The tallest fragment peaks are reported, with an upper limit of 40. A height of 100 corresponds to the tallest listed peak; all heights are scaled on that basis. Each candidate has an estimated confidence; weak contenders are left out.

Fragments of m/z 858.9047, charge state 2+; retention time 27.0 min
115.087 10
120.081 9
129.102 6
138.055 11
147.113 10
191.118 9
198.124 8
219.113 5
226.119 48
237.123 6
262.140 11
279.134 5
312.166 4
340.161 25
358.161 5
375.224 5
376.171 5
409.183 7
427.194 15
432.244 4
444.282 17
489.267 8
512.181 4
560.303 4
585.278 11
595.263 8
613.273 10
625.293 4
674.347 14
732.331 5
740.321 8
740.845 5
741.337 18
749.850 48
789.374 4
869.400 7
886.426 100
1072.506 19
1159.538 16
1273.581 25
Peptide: FAPQNSWPDNANLDK (secure)
Mods: none; Matched intensity: 79%; Cleavages seen: 12 of 14; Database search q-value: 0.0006; Observed mass: 1715.795 Da; Residues the ladder does not order: F1-A2, P3-Q4
Fragment matches:
mz,ion
120.081,F immonium
129.102,y1-H2O
147.113,y1
191.118,a2
198.124,int PQ-CO
219.113,b2
226.119,int PQ
262.140,y2
340.161,int PQN
375.224,y3
427.194,b4-NH3
489.267,y4
560.303,y5
613.273,int PQNSW
625.293,int PDNANL
674.347,y6
740.845,y13-H2O++
741.337,y13-NH3++
749.850,y13++
789.374,y7
869.400,y8-NH3
886.426,y8
1072.506,y9
1159.538,y10
1273.581,y11

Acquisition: The sample analysed here came from Legionella pneumophila. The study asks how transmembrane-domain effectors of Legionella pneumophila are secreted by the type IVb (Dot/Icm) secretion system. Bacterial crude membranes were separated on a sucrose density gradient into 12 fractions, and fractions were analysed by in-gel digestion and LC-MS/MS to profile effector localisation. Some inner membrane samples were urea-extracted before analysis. Sucrose gradient membrane fractionation into 12 fractions, optional 8 M urea extraction, SDS-PAGE, in-gel trypsin/chymotrypsin digestion; Easy-nLC 1200 reversed phase 57 or 87 min gradient, Q Exactive HF data-dependent HCD. Peptides were generated by digestion with trypsin. These are HCD spectra.